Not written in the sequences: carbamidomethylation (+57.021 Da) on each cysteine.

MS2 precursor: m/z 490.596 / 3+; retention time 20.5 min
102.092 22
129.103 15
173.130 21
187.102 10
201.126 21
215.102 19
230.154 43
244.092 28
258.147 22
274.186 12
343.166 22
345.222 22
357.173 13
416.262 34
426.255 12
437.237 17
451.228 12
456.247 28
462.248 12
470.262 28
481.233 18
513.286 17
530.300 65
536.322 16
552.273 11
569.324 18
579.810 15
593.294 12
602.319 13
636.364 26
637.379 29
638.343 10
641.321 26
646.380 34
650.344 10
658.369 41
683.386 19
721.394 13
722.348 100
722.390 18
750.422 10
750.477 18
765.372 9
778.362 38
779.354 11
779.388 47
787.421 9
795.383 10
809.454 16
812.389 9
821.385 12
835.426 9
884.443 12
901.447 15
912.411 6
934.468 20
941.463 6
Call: VDQLLNEQNAAVR, probability 99%
Chemical formula: C61H104N20O22 | Calculated mass: 1468.7634 Da | Share of listed intensity explained: 30% | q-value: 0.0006 | Protein match: PDZ/DHR/GLGF domain protein (X801_00419, A0A1S8XAB9) | Organism: Opisthorchis viverrini | Residues whose order the peaks leave open: V1-D2, V12-R13
Fragment assignments: y2 = 274.186, y3 = 345.222, y4 = 416.262, y5 = 530.300, y6 = 658.369, y7 = 787.421, y8 = 901.447, y8^2+ = 451.228, b2 = 215.102, b3 = 343.166, b4 = 456.247, b5 = 569.324, y5-NH3 = 513.286, b7-NH3 = 795.383, internal DQLL = 470.262

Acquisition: organism=Opisthorchis viverrini. The study characterises the proteome of the larger extracellular vesicles (microvesicles pelleting at 15,000 g) released by the liver fluke Opisthorchis viverrini. Vesicles were split into surface-exposed peptides, luminal cargo and membrane-associated proteins, and each fraction was analysed by LC-MS/MS. Experimental condition: material: extracellular vesicles pelleting at 15,000 g (microvesicles); extract: EV cargo (luminal) proteins. Proteolysis was carried out with trypsin. MS/MS acquired on TripleTOF 6600.